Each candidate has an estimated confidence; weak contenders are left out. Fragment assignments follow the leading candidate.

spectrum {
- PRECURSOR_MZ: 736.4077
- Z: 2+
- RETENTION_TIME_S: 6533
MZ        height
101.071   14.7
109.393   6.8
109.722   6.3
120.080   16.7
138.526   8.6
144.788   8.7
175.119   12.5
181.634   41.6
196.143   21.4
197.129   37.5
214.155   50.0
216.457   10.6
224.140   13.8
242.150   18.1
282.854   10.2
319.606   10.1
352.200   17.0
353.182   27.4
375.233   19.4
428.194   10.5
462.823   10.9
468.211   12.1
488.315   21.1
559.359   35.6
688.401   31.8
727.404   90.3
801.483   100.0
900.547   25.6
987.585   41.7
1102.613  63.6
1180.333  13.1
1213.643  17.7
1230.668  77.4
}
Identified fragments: 175.119 (y1 +R), 375.233 (y3 +LS), 488.315 (y4 +I), 559.359 (y5 +A), 688.401 (y6 +E), 801.483 (y7 +L), 900.547 (y8 +V), 987.585 (y9 +S), 1102.613 (y10 +D), 1230.668 (y11 +Q), 242.150 (b2 +QI), 1213.643 (y11-17), 224.140 (b2-18), 352.200 (b3-18), 353.182 (b3-17), 468.211 (b4-17), 101.071 (a1), 214.155 (a2), 727.404 (precursor-18(2+))
Candidates:
1. QIQDSVLEAILSR [confident]
Modifications: none
Chemical formula: C63H110N18O22
Monoisotopic mass: 1470.8042 Da
Precursor error: -2.3 ppm
Bond coverage: 10 of 12
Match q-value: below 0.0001
Precursor neutral mass: 1470.801 Da
Stretches of unproven order: Q1-I2, L11-S12

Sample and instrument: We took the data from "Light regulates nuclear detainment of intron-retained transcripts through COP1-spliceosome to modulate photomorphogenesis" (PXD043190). The analysed material came from Arabidopsis thaliana. The sample: genotype: DCS1 overexpression (YFP tag); treatment: immunoprecipitation bait DCS1 (YFP tag). Protein cleavage by trypsin. Peptides were fragmented with HCD and the spectra were recorded on Orbitrap Fusion.